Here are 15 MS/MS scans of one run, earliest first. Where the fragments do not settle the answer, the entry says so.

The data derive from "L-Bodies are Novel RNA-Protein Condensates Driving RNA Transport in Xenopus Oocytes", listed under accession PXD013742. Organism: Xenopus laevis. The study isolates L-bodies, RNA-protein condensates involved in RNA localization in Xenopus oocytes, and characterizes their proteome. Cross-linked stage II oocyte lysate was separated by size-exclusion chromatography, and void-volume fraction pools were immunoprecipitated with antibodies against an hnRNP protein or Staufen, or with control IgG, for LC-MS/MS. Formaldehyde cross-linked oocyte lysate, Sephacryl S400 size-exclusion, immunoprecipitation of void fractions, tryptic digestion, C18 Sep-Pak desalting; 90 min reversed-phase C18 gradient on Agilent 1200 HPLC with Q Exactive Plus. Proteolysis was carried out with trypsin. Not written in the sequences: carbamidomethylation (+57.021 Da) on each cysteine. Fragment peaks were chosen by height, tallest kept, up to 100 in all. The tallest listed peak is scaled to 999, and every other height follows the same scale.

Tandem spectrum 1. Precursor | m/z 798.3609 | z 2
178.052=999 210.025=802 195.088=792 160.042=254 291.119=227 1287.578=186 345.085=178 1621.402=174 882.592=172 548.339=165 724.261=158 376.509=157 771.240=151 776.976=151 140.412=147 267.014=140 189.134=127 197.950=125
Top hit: GHNPYYVESIECK, probability 0.60
Annotation:
mz,ion
195.088,b(2)
291.119,b(3)-H2O
1287.578,y(10)

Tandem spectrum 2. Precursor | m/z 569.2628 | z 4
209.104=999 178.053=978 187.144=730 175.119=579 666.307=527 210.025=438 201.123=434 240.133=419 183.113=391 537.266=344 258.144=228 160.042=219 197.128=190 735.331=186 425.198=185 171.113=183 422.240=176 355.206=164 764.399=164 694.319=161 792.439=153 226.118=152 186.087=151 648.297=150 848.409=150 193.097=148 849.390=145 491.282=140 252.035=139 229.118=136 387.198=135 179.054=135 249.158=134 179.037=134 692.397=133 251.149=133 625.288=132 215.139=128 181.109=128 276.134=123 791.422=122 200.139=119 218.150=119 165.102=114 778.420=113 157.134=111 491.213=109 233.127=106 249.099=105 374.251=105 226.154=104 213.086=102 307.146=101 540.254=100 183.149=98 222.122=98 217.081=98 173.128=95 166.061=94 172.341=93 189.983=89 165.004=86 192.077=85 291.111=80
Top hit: AHSDLTSHMVVANNMEDFQK, probability 0.90
Precursor mass error: +0.7 ppm
Residues the ladder does not order: A1-H2, S3-T6, S7-H8, M9-V10, V11-M15, F18-K20
Annotation:
mz,ion
181.109,a(2)
209.104,b(2)
258.144,y(2)-NH3
422.240,y(3)
425.198,b(8)++
537.266,y(4)
540.254,b(10)++
625.288,b(6)
648.297,y(5)-H2O
666.307,y(5)
694.319,b(7)-H2O
849.390,b(8)

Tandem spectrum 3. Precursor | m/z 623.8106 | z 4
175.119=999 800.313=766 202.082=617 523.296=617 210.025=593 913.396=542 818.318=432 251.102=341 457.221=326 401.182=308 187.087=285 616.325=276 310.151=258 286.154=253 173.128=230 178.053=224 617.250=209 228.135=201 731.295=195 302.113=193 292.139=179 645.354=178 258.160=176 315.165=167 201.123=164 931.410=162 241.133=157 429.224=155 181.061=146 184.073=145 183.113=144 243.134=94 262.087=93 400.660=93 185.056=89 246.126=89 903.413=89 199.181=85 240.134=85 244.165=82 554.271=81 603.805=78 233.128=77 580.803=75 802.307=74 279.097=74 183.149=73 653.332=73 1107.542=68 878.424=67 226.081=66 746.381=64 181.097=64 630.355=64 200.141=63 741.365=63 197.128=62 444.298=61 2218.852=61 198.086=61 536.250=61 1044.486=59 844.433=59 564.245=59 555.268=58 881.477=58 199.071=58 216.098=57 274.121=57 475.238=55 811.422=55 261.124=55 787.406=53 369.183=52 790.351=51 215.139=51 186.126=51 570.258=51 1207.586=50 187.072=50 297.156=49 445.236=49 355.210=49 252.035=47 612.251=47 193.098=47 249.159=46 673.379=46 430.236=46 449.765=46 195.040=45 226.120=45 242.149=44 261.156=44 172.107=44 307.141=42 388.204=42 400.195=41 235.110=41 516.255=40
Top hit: VWDYIENNNLADFPRPVHHR, probability 0.90
Precursor mass error: -0.5 ppm
Residues the ladder does not order: V1-W2, I5-L10, P14-R15, P16-H19
Annotation:
mz,ion
175.119,y(1)
258.160,a(2)
286.154,b(2)
401.182,b(3)
449.765,y(7)++
516.255,internal DFPR
523.296,y(8)++
536.250,a(4)
564.245,b(4)
580.803,y(9)++
616.325,y(10)++
645.354,y(5)
881.477,y(7)-NH3

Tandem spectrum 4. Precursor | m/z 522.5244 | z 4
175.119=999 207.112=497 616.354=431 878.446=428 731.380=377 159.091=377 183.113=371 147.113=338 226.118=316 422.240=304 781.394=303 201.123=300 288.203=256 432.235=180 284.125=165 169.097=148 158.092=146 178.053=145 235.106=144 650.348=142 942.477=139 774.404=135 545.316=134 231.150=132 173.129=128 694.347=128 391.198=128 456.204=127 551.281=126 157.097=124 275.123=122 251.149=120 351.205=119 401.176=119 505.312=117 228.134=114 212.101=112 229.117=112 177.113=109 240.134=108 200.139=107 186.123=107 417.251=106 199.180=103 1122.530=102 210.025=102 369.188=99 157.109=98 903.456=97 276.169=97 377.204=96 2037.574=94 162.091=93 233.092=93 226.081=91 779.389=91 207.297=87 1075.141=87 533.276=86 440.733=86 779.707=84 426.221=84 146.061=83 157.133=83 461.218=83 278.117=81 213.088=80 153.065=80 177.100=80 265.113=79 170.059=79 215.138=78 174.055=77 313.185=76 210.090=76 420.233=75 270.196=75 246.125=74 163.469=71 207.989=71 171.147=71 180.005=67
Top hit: ERTHTGVVLSVEEVEAGFK, probability 0.90
Precursor mass error: -0.5 ppm
Residues the ladder does not order: E1-V7, L9-E12, G17-F18
Annotation:
mz,ion
147.113,y(1)
276.169,y(2)-H2O
351.205,y(3)
369.188,b(3)-H2O
391.198,b(7)++
422.240,y(4)
440.733,b(8)++
533.276,y(5)-H2O
551.281,y(5)
650.348,y(6)
779.389,y(7)
781.394,b(7)

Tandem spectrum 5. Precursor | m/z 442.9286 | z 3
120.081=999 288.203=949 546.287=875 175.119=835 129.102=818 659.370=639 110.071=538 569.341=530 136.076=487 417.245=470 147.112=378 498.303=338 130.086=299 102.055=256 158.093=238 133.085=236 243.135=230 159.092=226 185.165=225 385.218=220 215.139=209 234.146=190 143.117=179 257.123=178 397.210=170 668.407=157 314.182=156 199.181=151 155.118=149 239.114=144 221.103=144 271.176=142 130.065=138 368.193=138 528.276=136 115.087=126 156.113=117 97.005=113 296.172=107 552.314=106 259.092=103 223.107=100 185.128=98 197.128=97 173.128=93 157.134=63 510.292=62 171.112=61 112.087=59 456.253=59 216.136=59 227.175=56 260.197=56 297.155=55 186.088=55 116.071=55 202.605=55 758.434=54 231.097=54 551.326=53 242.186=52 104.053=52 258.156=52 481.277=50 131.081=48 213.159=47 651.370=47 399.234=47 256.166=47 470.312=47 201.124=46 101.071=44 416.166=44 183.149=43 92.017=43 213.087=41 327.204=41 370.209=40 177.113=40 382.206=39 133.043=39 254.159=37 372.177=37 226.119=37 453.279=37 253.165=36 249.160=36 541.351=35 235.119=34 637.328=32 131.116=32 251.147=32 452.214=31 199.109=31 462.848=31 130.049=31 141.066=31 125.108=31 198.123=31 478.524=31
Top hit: KNAAIAVLEELR, probability 0.99
Precursor mass error: -2.1 ppm
Residues the ladder does not order: K1-A3
Annotation:
mz,ion
102.055,immonium E
112.087,immonium R-NH3
143.117,internal AV-CO
157.134,internal AI-CO
158.093,y(1)-NH3
171.112,internal AV
175.119,y(1)
185.128,internal AI
185.165,internal VL-CO
186.088,internal NA
213.159,internal VL
215.139,internal LE-CO
226.119,b(2)-NH3
231.097,internal EE-CO
243.135,internal LE
256.166,internal AAI
257.123,internal NAA
259.092,internal EE
271.176,y(2)-NH3
288.203,y(2)
296.172,b(3)-H2O
297.155,b(3)-NH3
314.182,b(3)
327.204,internal AAIA
368.193,b(4)-NH3
370.209,internal NAAI
372.177,internal LEE
385.218,b(4)
399.234,y(3)-H2O
417.245,y(3)
481.277,b(5)-NH3
498.303,b(5)
528.276,y(4)-H2O
546.287,y(4)
551.326,b(6)-H2O
552.314,b(6)-NH3
569.341,b(6)
659.370,y(5)
668.407,b(7)
758.434,y(6)

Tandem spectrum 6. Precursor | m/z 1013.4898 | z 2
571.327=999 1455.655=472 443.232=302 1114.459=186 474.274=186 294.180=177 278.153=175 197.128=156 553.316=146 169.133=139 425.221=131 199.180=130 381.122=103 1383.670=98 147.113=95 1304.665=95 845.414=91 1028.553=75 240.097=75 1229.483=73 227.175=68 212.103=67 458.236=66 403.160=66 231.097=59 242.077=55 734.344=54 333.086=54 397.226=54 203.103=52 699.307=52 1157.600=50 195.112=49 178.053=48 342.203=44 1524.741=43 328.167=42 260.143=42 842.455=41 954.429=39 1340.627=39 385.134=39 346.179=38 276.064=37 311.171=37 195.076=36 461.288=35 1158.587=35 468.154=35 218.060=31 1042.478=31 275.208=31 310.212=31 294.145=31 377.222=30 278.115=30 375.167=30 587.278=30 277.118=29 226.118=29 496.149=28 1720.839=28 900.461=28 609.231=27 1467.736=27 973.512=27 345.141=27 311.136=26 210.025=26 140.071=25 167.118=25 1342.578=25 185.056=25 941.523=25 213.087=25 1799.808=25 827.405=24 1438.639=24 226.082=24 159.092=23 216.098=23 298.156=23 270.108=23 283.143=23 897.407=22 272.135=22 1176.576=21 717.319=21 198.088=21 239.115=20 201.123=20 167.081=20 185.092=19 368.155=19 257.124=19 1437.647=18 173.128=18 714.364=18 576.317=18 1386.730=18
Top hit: LLDCGYFESVRDPPVMK, probability 0.99
Precursor mass error: -2.4 ppm
Residues the ladder does not order: none
Annotation:
mz,ion
147.113,y(1)
167.118,internal PP-CO
169.133,internal PV-CO
185.092,internal DP-CO
195.112,internal PP
197.128,internal PV
199.180,a(2)
213.087,internal DP
218.060,internal CG
227.175,b(2)
260.143,y(2)-H2O
272.135,internal RD
276.064,internal DC
277.118,internal FE
278.153,y(2)
283.143,internal YF-CO
294.180,internal PPV
311.136,internal YF
328.167,internal PVM
333.086,internal DCG
342.203,b(3)
377.222,y(3)
381.122,internal CGY
425.221,internal PPVM
458.236,internal SVRD
474.274,y(4)
496.149,internal DCGY
571.327,y(5)
842.455,y(7)
941.523,y(8)
1028.553,y(9)
1157.600,y(10)
1304.665,y(11)
1340.627,b(11)
1437.647,b(12)-H2O
1438.639,b(12)-NH3
1455.655,b(12)
1467.736,y(12)
1524.741,y(13)
1799.808,y(15)

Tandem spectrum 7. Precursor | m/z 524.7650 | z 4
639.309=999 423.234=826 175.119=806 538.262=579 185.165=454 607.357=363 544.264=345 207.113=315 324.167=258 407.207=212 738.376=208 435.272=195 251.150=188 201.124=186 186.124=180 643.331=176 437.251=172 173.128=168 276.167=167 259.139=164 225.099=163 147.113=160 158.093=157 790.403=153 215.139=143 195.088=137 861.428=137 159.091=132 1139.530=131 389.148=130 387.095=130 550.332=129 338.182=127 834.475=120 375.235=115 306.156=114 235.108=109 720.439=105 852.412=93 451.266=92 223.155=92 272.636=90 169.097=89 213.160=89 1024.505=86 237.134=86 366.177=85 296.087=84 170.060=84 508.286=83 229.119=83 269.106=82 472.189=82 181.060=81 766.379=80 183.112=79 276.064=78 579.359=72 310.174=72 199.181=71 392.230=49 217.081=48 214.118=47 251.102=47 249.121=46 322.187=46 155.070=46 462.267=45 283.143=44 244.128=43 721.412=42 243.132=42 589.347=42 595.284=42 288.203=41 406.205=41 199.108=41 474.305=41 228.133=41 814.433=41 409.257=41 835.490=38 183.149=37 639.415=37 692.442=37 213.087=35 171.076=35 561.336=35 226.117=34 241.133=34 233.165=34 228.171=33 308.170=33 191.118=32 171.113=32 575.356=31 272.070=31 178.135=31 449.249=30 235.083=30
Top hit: VLECDIVKDYAFVHMTR, probability 0.99
Precursor mass error: +3.7 ppm
Residues the ladder does not order: V1-L2, E3-K8, Y10-A11
Annotation:
mz,ion
158.093,y(1)-NH3
175.119,y(1)
185.165,a(2)
213.160,b(2)
259.139,y(2)-NH3
272.636,y(4)++
276.167,y(2)
389.148,internal CDI
407.207,y(3)
544.264,y(4)
643.331,y(5)
790.403,y(6)
1024.505,y(8)
1139.530,y(9)

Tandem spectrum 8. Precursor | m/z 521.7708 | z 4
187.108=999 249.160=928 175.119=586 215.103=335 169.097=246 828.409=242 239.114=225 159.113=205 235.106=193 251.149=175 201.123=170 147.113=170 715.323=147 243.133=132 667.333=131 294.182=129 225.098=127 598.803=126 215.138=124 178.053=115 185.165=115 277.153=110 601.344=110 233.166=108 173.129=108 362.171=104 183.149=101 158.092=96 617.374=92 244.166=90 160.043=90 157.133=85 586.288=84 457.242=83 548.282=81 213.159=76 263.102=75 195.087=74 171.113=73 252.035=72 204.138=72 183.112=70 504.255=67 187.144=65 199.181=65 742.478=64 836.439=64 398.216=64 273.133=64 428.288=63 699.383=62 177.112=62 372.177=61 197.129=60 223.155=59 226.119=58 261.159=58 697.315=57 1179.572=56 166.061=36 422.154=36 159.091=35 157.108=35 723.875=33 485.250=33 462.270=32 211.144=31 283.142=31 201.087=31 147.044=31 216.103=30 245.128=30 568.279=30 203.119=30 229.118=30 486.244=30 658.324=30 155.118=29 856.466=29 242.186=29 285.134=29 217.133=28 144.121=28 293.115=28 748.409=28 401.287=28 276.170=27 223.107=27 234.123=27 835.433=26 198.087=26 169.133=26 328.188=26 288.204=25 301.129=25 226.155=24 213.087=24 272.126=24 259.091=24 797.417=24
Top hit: YIVDFLHTNESFSSIRR, probability 0.90
Precursor mass error: +2.6 ppm
Residues the ladder does not order: Y1-I2, V3-D4, N9-R16
Annotation:
mz,ion
157.108,y(1)-H2O
158.092,y(1)-NH3
175.119,y(1)
249.160,a(2)
277.153,b(2)
328.188,internal IVD
362.171,internal VDF
398.216,internal FLH
548.282,y(9)++
598.803,y(10)++
601.344,y(5)-NH3
658.324,y(11)-H2O++
667.333,y(11)++
723.875,y(12)++
748.409,y(6)-NH3
797.417,y(13)++
835.433,y(7)-NH3
1179.572,y(10)-NH3

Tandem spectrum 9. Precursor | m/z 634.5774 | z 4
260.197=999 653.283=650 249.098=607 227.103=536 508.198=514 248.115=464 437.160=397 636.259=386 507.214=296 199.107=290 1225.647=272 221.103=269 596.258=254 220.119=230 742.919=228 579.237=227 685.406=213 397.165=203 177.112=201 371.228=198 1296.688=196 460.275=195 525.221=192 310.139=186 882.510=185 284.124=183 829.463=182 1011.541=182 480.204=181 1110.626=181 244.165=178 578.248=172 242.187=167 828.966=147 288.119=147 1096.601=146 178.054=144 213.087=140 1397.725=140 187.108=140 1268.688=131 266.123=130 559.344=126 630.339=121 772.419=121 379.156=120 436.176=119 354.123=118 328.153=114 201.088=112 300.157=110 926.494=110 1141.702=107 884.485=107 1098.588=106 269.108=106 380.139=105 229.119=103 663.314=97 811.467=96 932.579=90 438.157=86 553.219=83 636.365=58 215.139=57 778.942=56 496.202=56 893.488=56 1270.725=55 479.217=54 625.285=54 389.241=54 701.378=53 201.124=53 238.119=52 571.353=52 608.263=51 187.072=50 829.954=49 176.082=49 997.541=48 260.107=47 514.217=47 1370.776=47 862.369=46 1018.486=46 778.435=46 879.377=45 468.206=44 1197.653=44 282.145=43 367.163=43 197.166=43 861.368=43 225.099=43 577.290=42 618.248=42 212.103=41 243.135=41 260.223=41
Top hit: QHMGAAGPETADVEALRLEVAELK, probability 0.99
Precursor mass error: +0.2 ppm
Residues the ladder does not order: Q1-H2, G4-A5, A15-E19, L23-K24
Annotation:
mz,ion
187.072,internal AD
199.107,internal PE-CO
201.088,internal EA
201.124,internal VE-CO
215.139,internal LE-CO
227.103,internal PE
229.119,internal VE
242.187,y(2)-H2O
243.135,internal LE
248.115,b(2)-H2O
249.098,b(2)-NH3
260.107,internal MGA
260.197,y(2)
266.123,b(2)
269.108,internal HM
282.145,internal VEA-H2O
284.124,internal GPE
288.119,internal TAD
300.157,internal VEA
310.139,internal PET-H2O
328.153,internal PET
367.163,b(8)-NH3++
371.228,y(3)-H2O
379.156,b(3)-H2O
380.139,b(3)-NH3
389.241,y(3)
397.165,b(3)
436.176,b(4)-H2O
437.160,b(4)-NH3
460.275,y(4)
507.214,b(5)-H2O
508.198,b(5)-NH3
514.217,internal PETAD
525.221,b(5)
559.344,y(5)
571.353,y(10)++
578.248,b(6)-H2O
579.237,b(6)-NH3
596.258,b(6)
625.285,a(7)
636.259,b(7)-NH3
653.283,b(7)
685.406,y(12)++
742.919,y(13)++
778.435,y(14)++
778.942,y(14)++ M+1
828.966,y(15)++
829.463,y(15)++ M+1
861.368,b(9)-H2O
862.369,b(9)-H2O M+1
879.377,b(9)
884.485,y(16)-H2O++
893.488,y(16)++
997.541,y(19)-NH3++
1141.702,y(10)
1270.725,y(11)

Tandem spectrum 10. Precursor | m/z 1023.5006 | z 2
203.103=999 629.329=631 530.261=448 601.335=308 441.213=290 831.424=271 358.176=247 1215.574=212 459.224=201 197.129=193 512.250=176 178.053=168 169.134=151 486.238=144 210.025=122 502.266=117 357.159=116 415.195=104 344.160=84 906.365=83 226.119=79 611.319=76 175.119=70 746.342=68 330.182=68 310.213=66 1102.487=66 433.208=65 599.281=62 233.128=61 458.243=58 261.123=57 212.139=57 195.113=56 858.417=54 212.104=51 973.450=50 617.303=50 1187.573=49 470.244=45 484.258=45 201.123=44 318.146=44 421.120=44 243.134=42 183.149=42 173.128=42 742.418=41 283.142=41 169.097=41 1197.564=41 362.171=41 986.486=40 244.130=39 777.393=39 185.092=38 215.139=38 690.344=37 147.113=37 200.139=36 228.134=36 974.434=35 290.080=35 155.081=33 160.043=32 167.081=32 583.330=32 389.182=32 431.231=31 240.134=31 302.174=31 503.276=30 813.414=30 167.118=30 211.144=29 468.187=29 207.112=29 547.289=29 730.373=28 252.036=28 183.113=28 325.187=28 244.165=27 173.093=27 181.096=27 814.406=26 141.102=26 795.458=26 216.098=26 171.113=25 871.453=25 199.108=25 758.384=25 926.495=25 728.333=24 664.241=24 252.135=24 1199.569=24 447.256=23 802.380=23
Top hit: LEDKMECPVIPPYTAVPS, probability 0.90
Precursor mass error: +0.8 ppm
Residues the ladder does not order: L1-E2, D3-M5, P8-V9, P11-A15, P17-S18
Annotation:
mz,ion
185.092,y(2)-H2O
203.103,y(2)
215.139,a(2)
243.134,b(2)
302.174,y(3)
310.213,internal PVI
344.160,internal PYT-H2O
357.159,internal CPV
358.176,internal PPY
362.171,internal PYT
389.182,internal KME
421.120,internal MEC
433.208,internal PYTA
459.224,internal PPYT
470.244,internal CPVI
530.261,internal PPYTA
599.281,b(5)-H2O
617.303,b(5)
629.329,internal PPYTAV
728.333,b(6)-H2O
746.342,b(6)
813.414,y(8)-H2O
831.424,y(8)
906.365,b(7)
926.495,y(9)-H2O
1102.487,b(9)
1187.573,a(10)
1197.564,b(10)-H2O
1215.574,b(10)

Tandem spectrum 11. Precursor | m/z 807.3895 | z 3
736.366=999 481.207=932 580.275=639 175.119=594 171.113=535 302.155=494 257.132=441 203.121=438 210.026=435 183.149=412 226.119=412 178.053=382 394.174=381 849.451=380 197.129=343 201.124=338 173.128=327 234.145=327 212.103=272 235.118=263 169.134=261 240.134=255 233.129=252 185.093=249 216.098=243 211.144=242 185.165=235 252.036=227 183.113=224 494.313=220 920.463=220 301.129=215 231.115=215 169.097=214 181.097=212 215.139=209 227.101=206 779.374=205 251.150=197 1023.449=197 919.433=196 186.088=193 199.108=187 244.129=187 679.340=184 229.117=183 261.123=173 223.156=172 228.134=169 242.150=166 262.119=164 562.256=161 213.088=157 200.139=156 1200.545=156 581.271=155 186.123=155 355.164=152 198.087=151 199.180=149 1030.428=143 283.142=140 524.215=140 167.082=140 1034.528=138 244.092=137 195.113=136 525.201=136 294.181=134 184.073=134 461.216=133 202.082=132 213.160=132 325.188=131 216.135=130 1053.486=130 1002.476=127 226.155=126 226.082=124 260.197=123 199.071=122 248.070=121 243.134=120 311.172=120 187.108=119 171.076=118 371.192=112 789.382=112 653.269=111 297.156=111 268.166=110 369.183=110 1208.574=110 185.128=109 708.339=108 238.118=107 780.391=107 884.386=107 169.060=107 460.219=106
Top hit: AVMVESGNHQFWNALGVVSCSK, probability 0.99
Precursor mass error: +2.2 ppm
Residues the ladder does not order: A1-V2, V4-Q10, N13-A14, S21-K22
Annotation:
mz,ion
171.113,b(2)
216.135,y(2)-H2O
234.145,y(2)
242.150,internal ALG
302.155,b(3)
394.174,y(3)
481.207,y(4)
580.275,y(5)
679.340,y(6)
736.366,y(7)
849.451,y(8)
1034.528,y(10)
1053.486,b(10)
1200.545,b(11)

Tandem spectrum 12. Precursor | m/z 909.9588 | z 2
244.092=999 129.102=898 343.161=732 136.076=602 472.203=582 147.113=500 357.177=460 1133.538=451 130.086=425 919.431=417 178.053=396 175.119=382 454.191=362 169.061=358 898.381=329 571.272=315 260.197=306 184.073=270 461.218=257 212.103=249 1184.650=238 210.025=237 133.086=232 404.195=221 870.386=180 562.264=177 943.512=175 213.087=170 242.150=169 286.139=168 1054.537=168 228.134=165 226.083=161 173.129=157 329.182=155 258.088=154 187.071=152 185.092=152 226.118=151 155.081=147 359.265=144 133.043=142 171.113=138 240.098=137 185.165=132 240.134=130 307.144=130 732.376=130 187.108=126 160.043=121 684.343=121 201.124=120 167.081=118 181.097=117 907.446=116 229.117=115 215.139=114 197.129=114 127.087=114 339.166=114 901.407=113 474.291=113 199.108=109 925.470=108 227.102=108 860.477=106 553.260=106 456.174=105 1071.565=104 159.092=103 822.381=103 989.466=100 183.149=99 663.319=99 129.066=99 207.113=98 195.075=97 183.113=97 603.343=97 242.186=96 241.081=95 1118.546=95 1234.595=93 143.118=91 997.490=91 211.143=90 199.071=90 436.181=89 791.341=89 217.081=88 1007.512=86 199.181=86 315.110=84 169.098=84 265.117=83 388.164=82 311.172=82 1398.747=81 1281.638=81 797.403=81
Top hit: (ac)-SGGLDVLQM(ox)KEEDVLK, probability 0.99
Precursor mass error: -2.8 ppm
Residues the ladder does not order: S1-G2, L7-Q8
Annotation:
mz,ion
129.102,y(1)-H2O
130.086,y(1)-NH3
147.113,y(1)
169.061,b(2)-H2O
187.071,b(2)
226.083,b(3)-H2O
228.134,internal GGL
242.186,y(2)-H2O
244.092,b(3)
260.197,y(2)
286.139,internal GLD
329.182,a(4)
339.166,b(4)-H2O
343.161,internal GGLD
357.177,b(4)
359.265,y(3)
404.195,internal QM(ox)K
454.191,b(5)-H2O
472.203,b(5)
474.291,y(4)
553.260,b(6)-H2O
571.272,b(6)
732.376,y(6)
860.477,y(7)
943.512,y(8)-CH4SO
1007.512,y(8)
1071.565,y(9)-CH4SO
1118.546,y(9)-NH3
1184.650,y(10)-CH4SO
1281.638,b(12)-CH4SO
1398.747,y(12)-CH4SO

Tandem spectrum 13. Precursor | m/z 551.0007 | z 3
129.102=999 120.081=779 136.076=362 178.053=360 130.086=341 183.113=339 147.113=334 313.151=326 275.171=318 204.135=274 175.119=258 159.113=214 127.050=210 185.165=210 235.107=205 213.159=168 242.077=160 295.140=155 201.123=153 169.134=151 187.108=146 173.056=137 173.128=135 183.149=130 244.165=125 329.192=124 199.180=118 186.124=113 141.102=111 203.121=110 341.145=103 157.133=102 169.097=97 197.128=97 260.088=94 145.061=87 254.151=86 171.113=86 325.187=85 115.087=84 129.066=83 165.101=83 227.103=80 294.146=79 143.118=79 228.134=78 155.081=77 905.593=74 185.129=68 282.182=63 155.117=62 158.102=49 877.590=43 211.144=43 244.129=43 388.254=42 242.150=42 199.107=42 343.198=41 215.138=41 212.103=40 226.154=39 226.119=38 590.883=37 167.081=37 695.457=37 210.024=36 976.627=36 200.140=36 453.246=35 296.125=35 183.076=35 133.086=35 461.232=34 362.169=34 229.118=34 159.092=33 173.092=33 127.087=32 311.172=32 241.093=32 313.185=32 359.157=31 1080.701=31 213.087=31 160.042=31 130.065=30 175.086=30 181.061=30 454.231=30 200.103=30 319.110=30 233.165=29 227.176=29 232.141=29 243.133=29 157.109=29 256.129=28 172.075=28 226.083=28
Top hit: GDSVIVVLRNPLLAGK, probability 0.99
Precursor mass error: -1.6 ppm
Residues the ladder does not order: G1-D2, I5-V6, V7-L12
Annotation:
mz,ion
129.102,y(1)-H2O
130.086,y(1)-NH3
145.061,a(2)
147.113,y(1)
173.056,b(2)
186.124,y(2)-H2O
187.108,y(2)-NH3
204.135,y(2)
242.077,b(3)-H2O
260.088,b(3)
275.171,y(3)
341.145,b(4)-H2O
359.157,b(4)
388.254,y(4)
454.231,b(5)-H2O
1080.701,y(10)

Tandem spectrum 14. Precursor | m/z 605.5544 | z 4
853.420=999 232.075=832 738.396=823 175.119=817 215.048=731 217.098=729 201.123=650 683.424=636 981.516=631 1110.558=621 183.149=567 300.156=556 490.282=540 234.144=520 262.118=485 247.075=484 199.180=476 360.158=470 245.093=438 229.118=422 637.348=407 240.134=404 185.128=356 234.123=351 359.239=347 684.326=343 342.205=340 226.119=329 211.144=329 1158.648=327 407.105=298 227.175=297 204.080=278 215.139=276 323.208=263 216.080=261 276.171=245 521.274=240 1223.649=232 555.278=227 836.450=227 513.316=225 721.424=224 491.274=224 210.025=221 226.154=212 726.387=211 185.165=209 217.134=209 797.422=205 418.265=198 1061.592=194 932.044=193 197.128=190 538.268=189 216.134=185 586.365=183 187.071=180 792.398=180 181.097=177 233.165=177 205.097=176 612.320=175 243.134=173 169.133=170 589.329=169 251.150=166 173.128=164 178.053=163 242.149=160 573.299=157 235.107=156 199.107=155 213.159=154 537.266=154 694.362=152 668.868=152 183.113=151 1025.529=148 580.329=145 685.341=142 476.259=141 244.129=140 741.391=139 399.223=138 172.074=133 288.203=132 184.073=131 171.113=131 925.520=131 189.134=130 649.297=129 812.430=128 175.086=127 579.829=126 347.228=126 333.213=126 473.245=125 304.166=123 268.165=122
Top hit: FNFGEEDFKFPPKDGFVALSK, probability 0.90
Precursor mass error: -0.5 ppm
Residues the ladder does not order: F1-N2, F3-F10, P12-K13, G15-V17, S20-K21
Annotation:
mz,ion
201.123,y(4)-NH3++
216.134,y(2)-H2O
234.123,a(2)
234.144,y(2)
245.093,b(2)-NH3
262.118,b(2)
347.228,y(3)
418.265,y(4)
579.829,y(11)++
580.329,y(11)++ M+1
721.424,y(7)
836.450,y(8)
1061.592,y(10)
1158.648,y(11)

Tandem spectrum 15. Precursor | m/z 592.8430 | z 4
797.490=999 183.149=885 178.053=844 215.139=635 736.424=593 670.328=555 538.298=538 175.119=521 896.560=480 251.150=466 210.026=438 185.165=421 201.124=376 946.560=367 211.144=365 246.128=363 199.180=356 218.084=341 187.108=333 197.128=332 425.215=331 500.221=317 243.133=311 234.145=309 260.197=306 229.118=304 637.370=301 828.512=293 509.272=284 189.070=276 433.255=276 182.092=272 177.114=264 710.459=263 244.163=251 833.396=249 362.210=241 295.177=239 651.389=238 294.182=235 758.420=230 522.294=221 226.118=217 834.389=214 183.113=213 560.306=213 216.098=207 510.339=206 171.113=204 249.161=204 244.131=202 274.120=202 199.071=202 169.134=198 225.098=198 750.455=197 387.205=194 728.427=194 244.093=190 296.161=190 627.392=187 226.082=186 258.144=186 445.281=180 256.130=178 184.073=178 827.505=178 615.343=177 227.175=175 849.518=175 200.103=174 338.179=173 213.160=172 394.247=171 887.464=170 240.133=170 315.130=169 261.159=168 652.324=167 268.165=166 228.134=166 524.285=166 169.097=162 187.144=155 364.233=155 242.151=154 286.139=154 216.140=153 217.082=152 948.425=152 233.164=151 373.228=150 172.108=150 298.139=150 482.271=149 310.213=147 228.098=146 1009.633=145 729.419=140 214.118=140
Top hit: QAIVDKVSSVSSSALVSSLHLLK, probability 0.90
Precursor mass error: +2.3 ppm
Residues the ladder does not order: Q1-A2, I3-A14, S18-L19, L22-K23
Annotation:
mz,ion
172.108,a(2)
182.092,b(2)-H2O
187.144,y(3)++
200.103,b(2)
260.197,y(2)
295.177,b(3)-H2O
296.161,b(3)-NH3
394.247,b(4)-H2O
509.272,b(5)-H2O
510.339,y(4)
637.370,b(6)-H2O
710.459,y(6)
797.490,y(7)
896.560,y(8)
1009.633,y(9)